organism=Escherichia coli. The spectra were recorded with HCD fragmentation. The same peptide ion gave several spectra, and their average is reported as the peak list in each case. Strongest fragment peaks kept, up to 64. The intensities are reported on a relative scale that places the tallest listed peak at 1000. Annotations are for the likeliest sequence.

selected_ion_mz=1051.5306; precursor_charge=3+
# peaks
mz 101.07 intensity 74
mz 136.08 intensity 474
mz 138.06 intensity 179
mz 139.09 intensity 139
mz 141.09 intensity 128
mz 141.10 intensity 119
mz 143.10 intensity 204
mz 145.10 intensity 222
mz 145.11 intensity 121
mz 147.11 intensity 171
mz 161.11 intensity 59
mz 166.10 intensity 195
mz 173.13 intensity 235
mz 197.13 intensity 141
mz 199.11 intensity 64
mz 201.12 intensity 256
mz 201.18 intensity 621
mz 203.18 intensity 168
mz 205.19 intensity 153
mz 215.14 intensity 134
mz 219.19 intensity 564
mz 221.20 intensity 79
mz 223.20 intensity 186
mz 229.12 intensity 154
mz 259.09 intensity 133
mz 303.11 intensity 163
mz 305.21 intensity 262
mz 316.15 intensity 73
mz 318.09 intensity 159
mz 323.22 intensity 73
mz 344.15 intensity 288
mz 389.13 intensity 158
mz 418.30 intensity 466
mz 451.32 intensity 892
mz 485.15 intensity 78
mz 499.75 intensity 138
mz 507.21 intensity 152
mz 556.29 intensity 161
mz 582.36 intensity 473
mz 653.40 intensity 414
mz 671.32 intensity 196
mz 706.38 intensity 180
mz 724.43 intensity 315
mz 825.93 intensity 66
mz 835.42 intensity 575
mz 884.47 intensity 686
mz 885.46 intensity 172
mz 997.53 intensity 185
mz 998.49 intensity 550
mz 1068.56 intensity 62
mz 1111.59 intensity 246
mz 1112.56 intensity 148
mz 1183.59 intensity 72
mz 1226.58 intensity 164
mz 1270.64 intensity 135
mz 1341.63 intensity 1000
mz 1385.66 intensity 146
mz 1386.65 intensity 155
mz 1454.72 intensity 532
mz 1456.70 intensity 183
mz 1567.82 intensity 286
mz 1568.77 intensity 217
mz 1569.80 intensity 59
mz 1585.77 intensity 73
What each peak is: 451.32 y1 +K(+304.21), 582.36 y2 +M, 653.40 y3 +A, 724.43 y4 +A, 884.47 y5 +C(+57.02), 997.53 y6 +I, 1068.56 y7 +A, 1183.59 y8 +D, 1270.64 y9 +S, 1385.66 y10 +D, 1585.77 y12 +TV, 418.30 b1 +(+304.21)-L, 706.38 b3 +C(+57.02)Q, 835.42 b4 +E, 998.49 b5 +Y, 1111.59 b6 +L, 1226.58 b7 +D, 1341.63 b8 +D, 1454.72 b9 +I, 1567.82 b10 +I, 1568.77 y12-NH3, 173.13 int(TV-CO), 197.13 int(IT-H2O), 201.12 int(TV), 215.14 int(IT), 229.12 int(LD), 303.11 int(C(+57.02)AA), 316.15 int(TVD), 318.09 int(DSD), 344.15 int(LDD), 389.13 int(DSDA), 507.21 int(YLDD), 101.07 immonium Q, 136.08 immonium Y, 305.21 cleaved tag, 885.46 y5 M+1, 1386.65 y10 M+1
Candidates, best first:
1. (+304.21)-LC(+57.02)QEYLDDIITVDSDAIC(+57.02)AAMK(+304.21) [confident, 99%]
Formula: C121[13C]14H222N32[15N]2O45S3; Matched intensity: 70%; Species: Escherichia coli; Stretches of unproven order: C2-Q3, T11-V12